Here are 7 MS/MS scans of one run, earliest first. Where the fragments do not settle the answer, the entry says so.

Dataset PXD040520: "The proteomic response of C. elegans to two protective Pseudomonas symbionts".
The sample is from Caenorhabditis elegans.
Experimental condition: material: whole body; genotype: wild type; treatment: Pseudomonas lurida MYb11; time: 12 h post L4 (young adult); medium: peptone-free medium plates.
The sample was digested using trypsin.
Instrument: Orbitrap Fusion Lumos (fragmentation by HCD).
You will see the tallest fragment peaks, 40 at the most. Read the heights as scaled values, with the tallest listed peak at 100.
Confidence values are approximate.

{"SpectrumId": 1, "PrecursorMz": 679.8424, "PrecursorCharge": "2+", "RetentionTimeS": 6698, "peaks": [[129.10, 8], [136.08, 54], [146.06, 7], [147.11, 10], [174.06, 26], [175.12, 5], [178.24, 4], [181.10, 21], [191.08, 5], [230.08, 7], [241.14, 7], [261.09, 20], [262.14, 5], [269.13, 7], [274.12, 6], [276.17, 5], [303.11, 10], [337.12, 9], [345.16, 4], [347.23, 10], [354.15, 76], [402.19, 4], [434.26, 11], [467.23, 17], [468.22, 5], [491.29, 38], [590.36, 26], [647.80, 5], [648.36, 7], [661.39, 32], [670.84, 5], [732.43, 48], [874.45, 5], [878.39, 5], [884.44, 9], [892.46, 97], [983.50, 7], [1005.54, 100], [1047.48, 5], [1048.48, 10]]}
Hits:
* YW(kyn)LC(cam)AAVGSSIK	85%
Mods: oxidation to kynurenine on W2 and carbamidomethylation on C4
Calculated monoisotopic mass: 1357.6700 Da
Bond coverage: 9 of 11
Protein match: Small ribosomal subunit protein RACK1 (rack-1, Q21215)
Fragment annotation: [(147.11, "y1"), (347.23, "y3"), (434.26, "y4"), (491.29, "y5"), (590.36, "y6"), (661.39, "y7"), (732.43, "y8"), (892.46, "y9"), (1005.54, "y10"), (354.15, "b2"), (467.23, "b3"), (129.10, "y1-H2O"), (874.45, "y9-H2O"), (670.84, "prec-H2O²⁺"), (274.12, "int LC(cam)"), (303.11, "int C(cam)AA"), (345.16, "int LC(cam)A"), (402.19, "int C(cam)AAV"), (136.08, "imm. Y")]

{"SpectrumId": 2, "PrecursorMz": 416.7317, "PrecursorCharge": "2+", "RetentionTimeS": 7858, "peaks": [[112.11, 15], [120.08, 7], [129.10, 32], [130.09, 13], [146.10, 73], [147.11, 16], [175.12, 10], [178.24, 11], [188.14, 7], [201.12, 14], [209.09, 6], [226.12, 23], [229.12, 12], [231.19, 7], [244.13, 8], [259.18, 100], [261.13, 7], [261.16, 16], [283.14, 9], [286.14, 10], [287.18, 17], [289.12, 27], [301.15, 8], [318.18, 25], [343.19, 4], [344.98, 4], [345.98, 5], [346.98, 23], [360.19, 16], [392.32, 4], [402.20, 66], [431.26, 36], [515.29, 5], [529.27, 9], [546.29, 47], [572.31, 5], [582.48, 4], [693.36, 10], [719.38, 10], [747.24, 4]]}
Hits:
* (+26)-IFDLGNK	85%
Mods: an acetaldehyde adduct on the N-terminus
Calculated monoisotopic mass: 831.4491 Da
Bond coverage: 6 of 6
Protein match: Large ribosomal subunit protein uL16 (rpl-10L, Q09533)
Fragment annotation: [(147.11, "y1"), (261.16, "y2"), (318.18, "y3"), (431.26, "y4"), (546.29, "y5"), (693.36, "y6"), (287.18, "b2"), (402.20, "b3"), (515.29, "b4"), (572.31, "b5"), (129.10, "y1-H2O"), (130.09, "y1-NH3"), (244.13, "y2-NH3"), (301.15, "y3-NH3"), (112.11, "a1"), (259.18, "a2"), (201.12, "int DL-CO"), (229.12, "int DL"), (286.14, "int DLG"), (120.08, "imm. F")]

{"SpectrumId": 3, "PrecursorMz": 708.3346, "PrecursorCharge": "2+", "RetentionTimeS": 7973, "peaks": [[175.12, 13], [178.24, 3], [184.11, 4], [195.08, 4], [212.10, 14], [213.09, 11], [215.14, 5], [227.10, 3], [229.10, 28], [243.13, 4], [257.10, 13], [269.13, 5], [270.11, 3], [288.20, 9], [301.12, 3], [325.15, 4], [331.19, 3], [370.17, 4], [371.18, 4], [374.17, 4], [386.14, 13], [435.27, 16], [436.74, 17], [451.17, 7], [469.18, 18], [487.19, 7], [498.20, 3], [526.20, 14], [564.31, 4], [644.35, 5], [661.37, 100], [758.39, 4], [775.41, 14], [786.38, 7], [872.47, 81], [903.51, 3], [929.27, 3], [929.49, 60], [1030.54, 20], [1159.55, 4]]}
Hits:
* C(pyrocam)IETGPNPEFIR	75%
Fragment annotation: [(175.12, "y1"), (288.20, "y2"), (435.27, "y3"), (564.31, "y4"), (661.37, "y5"), (775.41, "y6"), (872.47, "y7"), (436.74, "y7²⁺"), (929.49, "y8"), (1030.54, "y9"), (257.10, "b2"), (386.14, "b3"), (487.19, "b4"), (644.35, "y5-NH3"), (758.39, "y6-NH3"), (469.18, "b4-H2O"), (526.20, "b5-H2O"), (229.10, "a2"), (184.11, "int PN-CO"), (212.10, "int PN"), (215.14, "int IE-CO"), (227.10, "int PE"), (243.13, "int IE"), (269.13, "int GPN"), (370.17, "int TGPN"), (374.17, "int PEF")]

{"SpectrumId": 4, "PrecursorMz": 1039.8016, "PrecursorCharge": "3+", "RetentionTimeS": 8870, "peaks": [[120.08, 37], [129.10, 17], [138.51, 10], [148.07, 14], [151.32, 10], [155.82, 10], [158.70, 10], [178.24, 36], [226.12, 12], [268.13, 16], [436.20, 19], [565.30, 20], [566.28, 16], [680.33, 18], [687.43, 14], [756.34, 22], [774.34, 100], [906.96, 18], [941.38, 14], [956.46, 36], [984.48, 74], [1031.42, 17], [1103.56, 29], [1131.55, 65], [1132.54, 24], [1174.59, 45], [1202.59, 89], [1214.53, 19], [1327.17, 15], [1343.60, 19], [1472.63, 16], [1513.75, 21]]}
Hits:
* RPFEEDPLFAPTSADTEEEFEDW(kyn)VEK	40%
Fragment annotation: [(565.30, "y4"), (680.33, "y5"), (1214.53, "y9"), (774.34, "b6"), (436.20, "b7²⁺"), (984.48, "b8"), (1131.55, "b9"), (566.28, "b9²⁺"), (1202.59, "b10"), (129.10, "y1-H2O"), (1472.63, "y25-NH3²⁺"), (756.34, "b6-H2O"), (1103.56, "a9"), (1174.59, "a10"), (120.08, "imm. F")]

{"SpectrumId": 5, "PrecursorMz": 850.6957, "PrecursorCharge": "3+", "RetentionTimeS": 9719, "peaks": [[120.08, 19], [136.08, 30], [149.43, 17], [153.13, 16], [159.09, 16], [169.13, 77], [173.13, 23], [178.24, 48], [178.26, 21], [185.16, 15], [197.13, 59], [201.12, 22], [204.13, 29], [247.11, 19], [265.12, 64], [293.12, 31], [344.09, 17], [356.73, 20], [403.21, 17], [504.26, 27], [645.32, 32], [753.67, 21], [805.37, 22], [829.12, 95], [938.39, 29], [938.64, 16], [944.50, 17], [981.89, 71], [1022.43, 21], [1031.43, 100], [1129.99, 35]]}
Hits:
* EYPVVSIEDAFDQDDWDNWGK + a sodium ion in place of a proton (+21.982 Da) (site open)	40%
Fragment annotation: [(204.13, "y2"), (504.26, "y4"), (805.37, "y6"), (981.89, "y16²⁺"), (1031.43, "y17²⁺"), (293.12, "b2"), (1022.43, "y17-H2O²⁺"), (265.12, "a2"), (169.13, "int PV-CO"), (173.13, "int SI-CO"), (197.13, "int PV"), (201.12, "int SI"), (120.08, "imm. F"), (136.08, "imm. Y"), (159.09, "imm. W")]

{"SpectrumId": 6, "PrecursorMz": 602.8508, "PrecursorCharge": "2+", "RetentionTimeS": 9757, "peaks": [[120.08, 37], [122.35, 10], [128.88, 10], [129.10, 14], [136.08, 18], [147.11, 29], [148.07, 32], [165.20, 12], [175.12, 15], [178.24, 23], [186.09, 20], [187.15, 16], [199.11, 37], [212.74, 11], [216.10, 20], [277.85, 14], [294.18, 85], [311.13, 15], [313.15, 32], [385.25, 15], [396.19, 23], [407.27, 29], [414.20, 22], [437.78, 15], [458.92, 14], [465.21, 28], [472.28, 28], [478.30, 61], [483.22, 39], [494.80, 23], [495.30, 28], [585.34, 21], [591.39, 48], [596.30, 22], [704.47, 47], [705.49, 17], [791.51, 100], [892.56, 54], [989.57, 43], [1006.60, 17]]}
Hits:
* (fo)-VANTSLIALFK	90%
Mods: formylation on the N-terminus
Calculated monoisotopic mass: 1203.6863 Da
Bond coverage: 9 of 10
Protein match: Small ribosomal subunit protein uS12 (rps-23, Q19877)
Fragment annotation: [(147.11, "y1"), (294.18, "y2"), (407.27, "y3"), (478.30, "y4"), (591.39, "y5"), (704.47, "y6"), (791.51, "y7"), (892.56, "y8"), (1006.60, "y9"), (199.11, "b2"), (313.15, "b3"), (414.20, "b4"), (129.10, "y1-H2O"), (989.57, "y9-NH3"), (494.80, "y9-H2O²⁺"), (396.19, "b4-H2O"), (483.22, "b5-H2O"), (596.30, "b6-H2O"), (186.09, "int AN"), (216.10, "int NT"), (120.08, "imm. F"), (495.30, "y9-H2O²⁺ 13C")]

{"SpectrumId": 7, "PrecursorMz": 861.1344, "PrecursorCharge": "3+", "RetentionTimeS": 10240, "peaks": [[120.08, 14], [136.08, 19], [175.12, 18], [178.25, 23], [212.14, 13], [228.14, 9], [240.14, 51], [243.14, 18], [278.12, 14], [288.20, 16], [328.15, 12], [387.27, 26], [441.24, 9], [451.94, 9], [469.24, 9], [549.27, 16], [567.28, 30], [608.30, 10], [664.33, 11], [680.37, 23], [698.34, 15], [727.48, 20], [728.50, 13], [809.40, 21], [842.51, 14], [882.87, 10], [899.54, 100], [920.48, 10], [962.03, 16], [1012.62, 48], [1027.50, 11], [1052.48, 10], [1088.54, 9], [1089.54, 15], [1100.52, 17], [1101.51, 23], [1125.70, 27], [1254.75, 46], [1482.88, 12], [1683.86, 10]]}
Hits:
* (+26)-VNPTELEQYNIEILGDNLIVIR	85%
Mods: an acetaldehyde adduct on the N-terminus
Calculated monoisotopic mass: 2580.3799 Da
Bond coverage: 14 of 21
Fragment annotation: [(175.12, "y1"), (288.20, "y2"), (387.27, "y3"), (727.48, "y6"), (842.51, "y7"), (899.54, "y8"), (1012.62, "y9"), (1125.70, "y10"), (1254.75, "y11"), (240.14, "b2"), (567.28, "b5"), (680.37, "b6"), (809.40, "b7"), (1100.52, "b9"), (549.27, "b5-H2O"), (212.14, "a2"), (228.14, "int NI"), (243.14, "int EL"), (278.12, "int YN"), (328.15, "int PTE"), (441.24, "int PTEL"), (698.34, "int PTELEQ"), (136.08, "imm. Y")]